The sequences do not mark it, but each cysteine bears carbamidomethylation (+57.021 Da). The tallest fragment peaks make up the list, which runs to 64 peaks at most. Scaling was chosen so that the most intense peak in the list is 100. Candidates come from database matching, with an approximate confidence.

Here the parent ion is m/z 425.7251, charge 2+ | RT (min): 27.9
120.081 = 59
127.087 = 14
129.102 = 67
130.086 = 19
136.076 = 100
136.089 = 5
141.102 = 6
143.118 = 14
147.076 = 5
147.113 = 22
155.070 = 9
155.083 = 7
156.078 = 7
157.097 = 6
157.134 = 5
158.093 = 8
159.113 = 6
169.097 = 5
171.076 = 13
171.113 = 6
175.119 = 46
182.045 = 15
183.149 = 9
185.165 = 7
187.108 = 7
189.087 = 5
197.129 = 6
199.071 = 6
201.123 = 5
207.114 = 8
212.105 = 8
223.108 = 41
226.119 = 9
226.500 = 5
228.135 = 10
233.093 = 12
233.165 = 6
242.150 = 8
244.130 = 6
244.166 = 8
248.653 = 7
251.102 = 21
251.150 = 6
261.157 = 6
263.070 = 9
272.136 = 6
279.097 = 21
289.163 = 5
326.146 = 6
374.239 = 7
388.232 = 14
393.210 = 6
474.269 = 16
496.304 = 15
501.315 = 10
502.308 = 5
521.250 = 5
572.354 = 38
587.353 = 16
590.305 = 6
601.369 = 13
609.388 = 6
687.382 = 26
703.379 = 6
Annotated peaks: y(1) (175.119), y(2) (289.163), y(3) (388.232), y(4) (501.315), y(5) (572.354), y(6) (687.382), b(2) (279.097), y(1)-NH3 (158.093), y(2)-NH3 (272.136), a(2) (251.102), imm Y (136.076)
Leading candidate: YDALVNR [firm, 99%]
Formula: C37H59N11O12
Precursor error: +1.4 ppm
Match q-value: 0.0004
Order not fixed by the main ion series: none

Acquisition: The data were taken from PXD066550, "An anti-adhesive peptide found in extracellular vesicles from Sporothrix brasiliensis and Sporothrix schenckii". Sample: Sporothrix sp. The digestion used trypsin. These are HCD spectra acquired on Orbitrap Exploris 480.